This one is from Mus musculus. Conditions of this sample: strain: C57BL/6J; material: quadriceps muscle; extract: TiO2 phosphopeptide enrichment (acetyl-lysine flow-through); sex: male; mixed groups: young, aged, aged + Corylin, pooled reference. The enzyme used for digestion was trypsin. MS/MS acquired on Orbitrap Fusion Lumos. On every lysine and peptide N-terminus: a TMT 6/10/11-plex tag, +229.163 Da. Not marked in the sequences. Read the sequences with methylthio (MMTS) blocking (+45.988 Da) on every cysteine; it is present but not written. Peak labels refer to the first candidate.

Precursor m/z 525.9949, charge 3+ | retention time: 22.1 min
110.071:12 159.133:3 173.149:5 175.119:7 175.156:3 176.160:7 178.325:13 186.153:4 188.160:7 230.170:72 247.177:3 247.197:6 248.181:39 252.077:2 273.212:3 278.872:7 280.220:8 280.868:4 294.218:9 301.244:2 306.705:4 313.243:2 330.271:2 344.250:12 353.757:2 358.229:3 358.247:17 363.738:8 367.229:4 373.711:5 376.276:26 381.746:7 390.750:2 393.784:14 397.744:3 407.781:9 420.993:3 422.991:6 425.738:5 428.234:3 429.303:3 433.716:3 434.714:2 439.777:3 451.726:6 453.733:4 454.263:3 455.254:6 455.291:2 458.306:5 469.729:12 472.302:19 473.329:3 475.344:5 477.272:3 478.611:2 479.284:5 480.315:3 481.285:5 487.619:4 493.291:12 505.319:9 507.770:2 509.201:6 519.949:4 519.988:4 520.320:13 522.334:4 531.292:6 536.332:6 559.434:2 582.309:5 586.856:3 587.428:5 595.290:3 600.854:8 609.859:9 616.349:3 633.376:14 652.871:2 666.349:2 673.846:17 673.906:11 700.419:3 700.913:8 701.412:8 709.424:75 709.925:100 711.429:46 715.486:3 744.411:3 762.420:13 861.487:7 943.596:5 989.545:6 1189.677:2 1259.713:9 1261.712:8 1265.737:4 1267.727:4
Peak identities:
ion	m/z
y1 +K	376.276
y2 +E	505.319
y3 +Q	633.376
y4 +E	762.420
y5 +V	861.487
y6 +Q	989.545
b1 +K	587.428
b1(2+)	294.218
b2 +Q	715.486
b2(2+)	358.247
b3(2+) +V	407.781
b4 +E	943.596
b4(2+)	472.302
b5(2+) +Q	536.332
b6(2+) +E	600.854
y3-NH3	616.349
y4-H2O	744.411
a1	559.434
prec-H2O(3+)	519.988
prec-NH3(3+)	520.320
tag ion	230.170
Ranked matches:
#1 KQVEQEK (99%)
Formula: C61[13C]12H125N14[15N]3O20
Bond coverage: 6 of 6
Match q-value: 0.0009
Order taken from the database: none